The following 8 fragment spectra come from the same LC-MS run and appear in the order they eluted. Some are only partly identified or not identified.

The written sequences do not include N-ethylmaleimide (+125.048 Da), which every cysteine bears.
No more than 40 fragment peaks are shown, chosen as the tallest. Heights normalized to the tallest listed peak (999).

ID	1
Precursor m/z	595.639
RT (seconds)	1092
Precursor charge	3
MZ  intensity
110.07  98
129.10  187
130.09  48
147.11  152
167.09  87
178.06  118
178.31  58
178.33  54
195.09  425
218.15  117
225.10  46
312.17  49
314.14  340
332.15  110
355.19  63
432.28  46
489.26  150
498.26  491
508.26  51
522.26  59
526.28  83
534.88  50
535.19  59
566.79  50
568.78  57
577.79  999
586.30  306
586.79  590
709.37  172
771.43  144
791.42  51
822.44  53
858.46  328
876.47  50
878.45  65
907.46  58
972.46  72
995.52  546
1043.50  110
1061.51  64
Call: NRPASPPASPTPPHGSSK
Certainty: highly likely, 90%
Runners-up: -
Formula: C76H121N25O25
Theoretical neutral mass: 1783.8965 Da
Protein's organism: Rhodotorula toruloides
Residues the ladder does not order: N1-S5, P7-A8, P10-T11, P12-S17
Interpreted peaks:
147.11 → y1
709.37 → y7
355.19 → y7²⁺
907.46 → y9
526.28 → b5
312.17 → b6²⁺
791.42 → b8
878.45 → b9
129.10 → y1-H2O
130.09 → y1-NH3
508.26 → b5-H2O
110.07 → imm. H

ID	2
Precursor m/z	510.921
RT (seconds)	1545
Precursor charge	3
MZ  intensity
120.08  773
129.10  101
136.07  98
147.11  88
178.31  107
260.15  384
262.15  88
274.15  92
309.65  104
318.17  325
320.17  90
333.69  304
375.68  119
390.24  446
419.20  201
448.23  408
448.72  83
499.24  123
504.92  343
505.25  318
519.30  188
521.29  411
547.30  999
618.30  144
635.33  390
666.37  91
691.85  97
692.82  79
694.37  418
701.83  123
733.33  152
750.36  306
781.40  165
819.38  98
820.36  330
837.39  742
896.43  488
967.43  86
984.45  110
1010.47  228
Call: YRQVFSDNMSRK
Certainty: almost certain, 98%
Runners-up: -
Formula: C65H103N21O20S
Theoretical neutral mass: 1529.7409 Da
Residues the ladder does not order: Y1-R2, S10-R11
Interpreted peaks:
147.11 → y1
390.24 → y3
521.29 → y4
635.33 → y5
318.17 → y5²⁺
750.36 → y6
375.68 → y6²⁺
837.39 → y7
419.20 → y7²⁺
984.45 → y8
320.17 → b2
448.23 → b3
547.30 → b4
274.15 → b4²⁺
694.37 → b5
781.40 → b6
896.43 → b7
448.72 → b7²⁺
1010.47 → b8
692.82 → b11²⁺
129.10 → y1-H2O
618.30 → y5-NH3
309.65 → y5-NH3²⁺
733.33 → y6-NH3
819.38 → y7-H2O
820.36 → y7-NH3
967.43 → y8-NH3
519.30 → a4
666.37 → a5
504.92 → prec-H2O³⁺
505.25 → prec-NH3³⁺
120.08 → imm. F
136.07 → imm. Y

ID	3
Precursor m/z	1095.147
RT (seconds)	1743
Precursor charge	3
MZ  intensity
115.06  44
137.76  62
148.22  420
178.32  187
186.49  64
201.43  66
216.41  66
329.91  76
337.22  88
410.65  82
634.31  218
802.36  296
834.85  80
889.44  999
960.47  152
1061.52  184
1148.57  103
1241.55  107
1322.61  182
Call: KEDEQATPASESSADDASAASSSTAPSAPSTSSR
Certainty: about even, 60%
Runners-up: something unlisted (about even, 40%)
Interpreted peaks:
634.31 → y6
889.44 → y9
960.47 → y10
1061.52 → y11
1322.61 → y14
1241.55 → y27²⁺
802.36 → b7

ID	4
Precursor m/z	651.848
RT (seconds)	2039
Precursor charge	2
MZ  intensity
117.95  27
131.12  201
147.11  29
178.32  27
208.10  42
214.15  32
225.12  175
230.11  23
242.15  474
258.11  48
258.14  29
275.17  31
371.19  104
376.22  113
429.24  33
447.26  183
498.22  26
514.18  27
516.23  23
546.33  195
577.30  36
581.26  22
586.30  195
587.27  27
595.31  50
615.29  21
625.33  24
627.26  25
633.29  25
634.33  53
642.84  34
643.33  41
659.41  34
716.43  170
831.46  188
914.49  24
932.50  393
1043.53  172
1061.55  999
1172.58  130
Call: LQETDGIVATQK
Certainty: almost certain, 99%
Runners-up: -
Formula: C55H95N15O21
Theoretical neutral mass: 1301.6827 Da
Residues the ladder does not order: none
Interpreted peaks:
147.11 → y1
275.17 → y2
376.22 → y3
447.26 → y4
546.33 → y5
659.41 → y6
716.43 → y7
831.46 → y8
932.50 → y9
1061.55 → y10
595.31 → y11²⁺
242.15 → b2
371.19 → b3
587.27 → b5
258.14 → y2-NH3
429.24 → y4-H2O
914.49 → y9-H2O
1043.53 → y10-H2O
1172.58 → y11-NH3
586.30 → y11-H2O²⁺
225.12 → b2-NH3
627.26 → b6-NH3
214.15 → a2
642.84 → prec-H2O²⁺
643.33 → prec-NH3²⁺
230.11 → internal-TQ
258.11 → internal-QE

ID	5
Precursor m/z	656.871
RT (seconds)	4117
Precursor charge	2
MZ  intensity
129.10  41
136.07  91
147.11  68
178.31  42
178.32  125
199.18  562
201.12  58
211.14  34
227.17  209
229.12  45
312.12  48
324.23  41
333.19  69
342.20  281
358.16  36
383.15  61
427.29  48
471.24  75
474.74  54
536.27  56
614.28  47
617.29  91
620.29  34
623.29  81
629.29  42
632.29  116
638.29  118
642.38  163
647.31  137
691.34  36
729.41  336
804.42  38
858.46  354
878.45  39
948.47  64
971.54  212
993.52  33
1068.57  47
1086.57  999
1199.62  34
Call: LIDLESPAEVVK
Certainty: almost certain, 99%
Runners-up: -
Formula: C59H101N13O20
Theoretical neutral mass: 1311.7286 Da
Protein's organism: Rhodotorula toruloides
Residues the ladder does not order: P7-V11
Interpreted peaks:
147.11 → y1
642.38 → y6
729.41 → y7
858.46 → y8
971.54 → y9
1086.57 → y10
227.17 → b2
342.20 → b3
129.10 → y1-H2O
199.18 → a2
201.12 → internal-ID-CO
229.12 → internal-ID
358.16 → internal-DLE
471.24 → internal-IDLE

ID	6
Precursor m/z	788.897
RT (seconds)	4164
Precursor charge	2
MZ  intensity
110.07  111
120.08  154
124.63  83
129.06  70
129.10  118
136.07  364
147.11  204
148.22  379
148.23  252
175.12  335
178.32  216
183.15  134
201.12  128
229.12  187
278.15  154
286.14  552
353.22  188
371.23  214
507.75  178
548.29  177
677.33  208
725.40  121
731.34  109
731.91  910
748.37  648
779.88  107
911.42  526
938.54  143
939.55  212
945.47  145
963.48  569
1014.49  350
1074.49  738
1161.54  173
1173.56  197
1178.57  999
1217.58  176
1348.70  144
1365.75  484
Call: LDGLSQSQIDELMK
Certainty: highly likely, 90%
Runners-up: -
Formula: C66H113N17O25S
Theoretical neutral mass: 1575.7814 Da
Residues the ladder does not order: L1-D2, S5-Q6, S7-L12
Interpreted peaks:
147.11 → y1
278.15 → y2
963.48 → y8
1178.57 → y10
229.12 → b2
286.14 → b3
129.10 → y1-H2O
945.47 → y8-H2O
1161.54 → y10-NH3
201.12 → a2
779.88 → prec-H2O²⁺

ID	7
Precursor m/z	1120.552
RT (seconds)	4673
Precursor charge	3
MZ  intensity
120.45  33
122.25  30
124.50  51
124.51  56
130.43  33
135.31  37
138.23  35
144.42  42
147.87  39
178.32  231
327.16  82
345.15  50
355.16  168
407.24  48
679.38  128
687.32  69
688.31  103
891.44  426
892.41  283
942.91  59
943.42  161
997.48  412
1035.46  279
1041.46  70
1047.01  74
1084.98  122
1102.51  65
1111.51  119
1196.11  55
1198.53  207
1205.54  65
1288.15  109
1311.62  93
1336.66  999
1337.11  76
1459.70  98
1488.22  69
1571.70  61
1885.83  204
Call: ELAASDTPPSGLQVPLPDEESQESAHALMLAR
Certainty: about even, 60%
Runners-up: something unlisted (about even, 40%)
Interpreted peaks:
892.41 → y16²⁺
997.48 → y18²⁺
1047.01 → y19²⁺
1288.15 → y24²⁺
1336.66 → y25²⁺
1488.22 → y28²⁺
688.31 → b7

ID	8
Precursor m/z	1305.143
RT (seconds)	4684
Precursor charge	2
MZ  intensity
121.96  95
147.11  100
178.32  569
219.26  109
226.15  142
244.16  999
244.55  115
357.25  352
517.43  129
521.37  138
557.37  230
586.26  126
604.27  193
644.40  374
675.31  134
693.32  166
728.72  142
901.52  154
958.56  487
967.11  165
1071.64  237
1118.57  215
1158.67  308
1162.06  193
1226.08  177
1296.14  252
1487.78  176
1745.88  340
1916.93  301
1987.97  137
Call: SAQSTFAGNGGGSGGSQSLGGSLSSLLPK
Certainty: almost certain, 99%
Runners-up: -
Formula: C108H177N33O42
Theoretical neutral mass: 2608.2729 Da
Protein's organism: Rhodotorula toruloides
Residues the ladder does not order: S1-Q3, T5-F6, G8-N9, G10-Q17, G21-L23, S25-L26
Interpreted peaks:
147.11 → y1
244.16 → y2
357.25 → y3
557.37 → y5
644.40 → y6
901.52 → y9
958.56 → y10
1071.64 → y11
1158.67 → y12
1745.88 → y20
1916.93 → y22
1987.97 → y23
1118.57 → y25²⁺
1162.06 → y26²⁺
693.32 → b7
226.15 → y2-H2O
604.27 → b6-H2O
675.31 → b7-H2O
1296.14 → prec-H2O²⁺

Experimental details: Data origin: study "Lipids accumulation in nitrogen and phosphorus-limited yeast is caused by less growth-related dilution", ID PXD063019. Organisms in this study: Yarrowia lipolytica and Rhodotorula toruloides. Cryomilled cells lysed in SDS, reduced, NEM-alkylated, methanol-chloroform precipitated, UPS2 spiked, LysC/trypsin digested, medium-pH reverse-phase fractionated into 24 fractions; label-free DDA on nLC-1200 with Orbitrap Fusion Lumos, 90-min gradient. Sample details: strain: IFO0880; material: cells; method: label-free data-dependent acquisition, Orbitrap Fusion Lumos. Proteins were digested with trypsin. The method of fragmentation was HCD.